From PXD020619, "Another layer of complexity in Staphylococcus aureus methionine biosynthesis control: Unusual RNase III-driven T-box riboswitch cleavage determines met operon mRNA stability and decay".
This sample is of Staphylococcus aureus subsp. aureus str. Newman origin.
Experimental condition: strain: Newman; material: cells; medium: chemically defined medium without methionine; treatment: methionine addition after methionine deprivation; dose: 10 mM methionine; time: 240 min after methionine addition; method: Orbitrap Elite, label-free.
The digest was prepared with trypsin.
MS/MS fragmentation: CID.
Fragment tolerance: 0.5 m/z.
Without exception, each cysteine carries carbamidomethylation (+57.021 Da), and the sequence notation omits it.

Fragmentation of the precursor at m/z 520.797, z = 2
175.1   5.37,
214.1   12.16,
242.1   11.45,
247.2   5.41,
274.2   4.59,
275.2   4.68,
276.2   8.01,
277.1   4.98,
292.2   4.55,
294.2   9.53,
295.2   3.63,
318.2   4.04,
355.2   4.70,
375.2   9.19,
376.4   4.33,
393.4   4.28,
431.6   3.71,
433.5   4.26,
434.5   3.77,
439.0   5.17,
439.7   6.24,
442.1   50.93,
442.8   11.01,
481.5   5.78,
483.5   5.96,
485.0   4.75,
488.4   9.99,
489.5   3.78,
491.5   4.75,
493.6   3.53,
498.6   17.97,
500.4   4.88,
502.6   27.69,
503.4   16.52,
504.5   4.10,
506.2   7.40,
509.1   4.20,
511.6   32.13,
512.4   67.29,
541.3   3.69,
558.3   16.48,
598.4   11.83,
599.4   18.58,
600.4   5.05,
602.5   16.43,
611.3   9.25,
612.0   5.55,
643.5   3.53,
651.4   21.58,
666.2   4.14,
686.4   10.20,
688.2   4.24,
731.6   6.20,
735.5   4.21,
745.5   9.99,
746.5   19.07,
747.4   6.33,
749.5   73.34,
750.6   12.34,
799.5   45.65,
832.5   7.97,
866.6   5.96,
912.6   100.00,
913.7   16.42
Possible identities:
  KYFNLTVR: 99%
Monoisotopic mass: 1039.5815 Da | From protein: Putative long chain fatty acid-CoA ligase VraA (NWMN_2506, A0A0H3KAL4) | Location: 316-323 | Protein's organism: Staphylococcus aureus | Stretches of unproven order: T6-V7
Identified fragments:
* 175.1 = y1+
* 375.2 = y3+
* 488.4 = y4+
* 602.5 = y5+
* 749.5 = y6+
* 912.6 = y7+
* 292.2 = b2+
* 866.6 = b7+
* 731.6 = y6-H2O+
* 275.2 = b2-NH3+
* 511.6 = parent-H2O++
* 489.5 = y4+ isotope
* 750.6 = y6+ isotope
* 913.7 = y7+ isotope